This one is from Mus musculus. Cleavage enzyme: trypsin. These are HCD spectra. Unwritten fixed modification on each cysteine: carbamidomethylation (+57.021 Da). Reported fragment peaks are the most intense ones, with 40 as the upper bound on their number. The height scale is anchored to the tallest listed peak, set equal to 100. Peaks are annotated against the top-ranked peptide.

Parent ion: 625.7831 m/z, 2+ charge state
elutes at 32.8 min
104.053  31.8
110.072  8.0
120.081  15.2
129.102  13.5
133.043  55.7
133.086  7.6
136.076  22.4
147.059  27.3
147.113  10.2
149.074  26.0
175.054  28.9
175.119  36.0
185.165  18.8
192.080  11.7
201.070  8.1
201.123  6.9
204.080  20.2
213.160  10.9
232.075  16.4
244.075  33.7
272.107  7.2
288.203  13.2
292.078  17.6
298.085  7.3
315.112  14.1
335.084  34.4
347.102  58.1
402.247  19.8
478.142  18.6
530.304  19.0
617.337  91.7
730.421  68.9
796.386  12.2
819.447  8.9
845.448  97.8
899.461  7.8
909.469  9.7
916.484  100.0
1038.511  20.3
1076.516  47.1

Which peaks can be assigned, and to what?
{"175.119": "y1", "288.203": "y2", "402.247": "y3", "530.304": "y4", "617.337": "y5", "730.421": "y6", "845.448": "y7", "916.484": "y8", "1076.516": "y9", "175.054": "b1", "335.084": "b2", "899.461": "y8-NH3", "147.059": "a1", "201.123": "int LS", "204.080": "int CA-CO", "232.075": "int CA", "347.102": "int CAD", "104.053": "imm(M)", "133.043": "imm(C(cam))"}

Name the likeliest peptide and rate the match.
(+43.01)-MCADLSQNLR
Confidence in the match: probable, 85%
Alternatives: nothing close

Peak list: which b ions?
b1 and b2.

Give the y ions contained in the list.
y1, y2, y3, y4, y5, y6, y7, y8 and y9.

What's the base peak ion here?
The peak at m/z 916.484 is assigned to y8, which represents the last 8 residues (ADLSQNLR), charge 1+.

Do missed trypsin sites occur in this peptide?
Count: 0.